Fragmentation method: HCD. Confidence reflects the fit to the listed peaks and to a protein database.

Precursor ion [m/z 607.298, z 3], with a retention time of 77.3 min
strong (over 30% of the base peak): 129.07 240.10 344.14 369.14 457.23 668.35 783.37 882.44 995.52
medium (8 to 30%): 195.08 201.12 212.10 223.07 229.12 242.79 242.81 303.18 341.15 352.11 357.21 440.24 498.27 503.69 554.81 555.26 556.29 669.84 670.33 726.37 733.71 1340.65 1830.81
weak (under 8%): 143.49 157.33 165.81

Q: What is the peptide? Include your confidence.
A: (pyro)-QQELDDLLVDLDHQR
How sure: 99%

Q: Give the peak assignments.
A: y2 303.18 | y3 440.24 | y4 555.26 | y5 668.35 | y6 783.37 | y7 882.44 | y8 995.52 | y8^2+ 498.27 | y9^2+ 554.81 | y11^2+ 669.84 | b2 240.10 | b3 369.14 | b2-NH3 223.07 | b3-NH3 352.11 | a2 212.10 | a3 341.15 | internal LD-CO 201.12 | internal LD 229.12 | internal LDD 344.14 | internal LDDL 457.23

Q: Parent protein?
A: Myosin-9 (MYH9, P35579), residues 1419 to 1433.

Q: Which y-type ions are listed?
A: y2, y3, y4, y5, y6, y7, y8, y9 and y11.

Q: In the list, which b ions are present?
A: b2 and b3.

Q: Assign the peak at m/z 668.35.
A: For m/z 668.35, the assignment is y5: the last 5 residues (LDHQR), charge 1+.